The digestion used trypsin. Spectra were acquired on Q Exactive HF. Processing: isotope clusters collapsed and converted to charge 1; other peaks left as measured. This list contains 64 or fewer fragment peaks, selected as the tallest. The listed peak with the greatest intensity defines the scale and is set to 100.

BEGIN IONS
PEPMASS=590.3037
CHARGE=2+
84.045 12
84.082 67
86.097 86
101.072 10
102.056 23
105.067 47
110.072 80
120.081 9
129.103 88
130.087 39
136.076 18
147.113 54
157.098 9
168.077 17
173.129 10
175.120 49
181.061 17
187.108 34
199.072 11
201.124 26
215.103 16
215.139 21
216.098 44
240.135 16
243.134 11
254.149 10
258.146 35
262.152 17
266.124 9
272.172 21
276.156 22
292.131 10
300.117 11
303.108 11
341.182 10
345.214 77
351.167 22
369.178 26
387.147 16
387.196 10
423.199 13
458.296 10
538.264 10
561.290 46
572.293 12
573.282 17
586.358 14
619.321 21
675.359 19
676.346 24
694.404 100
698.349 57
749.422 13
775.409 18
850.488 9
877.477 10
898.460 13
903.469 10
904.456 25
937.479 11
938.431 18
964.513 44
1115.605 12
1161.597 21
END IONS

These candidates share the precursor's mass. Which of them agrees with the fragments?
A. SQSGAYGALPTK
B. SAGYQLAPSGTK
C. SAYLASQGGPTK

A, sequence SQSGAYGALPTK. Tally of matched b and y ions: 8 for A, 3 for B and 2 for C.

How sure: almost certain, 99%
Peak identities: 147.11 y1 | 345.21 y3 | 458.30 y4 | 586.36 y6 | 749.42 y7 | 877.48 y9 | 964.51 y10 | 216.10 b2 | 129.10 y1-H2O | 130.09 y1-NH3 | 199.07 b2-NH3 | 292.13 GAY internal | 84.05 imm(Q-NH3) | 84.08 imm(K-NH3) | 86.10 imm(L/I) | 101.07 imm(Q) | 136.08 imm(Y)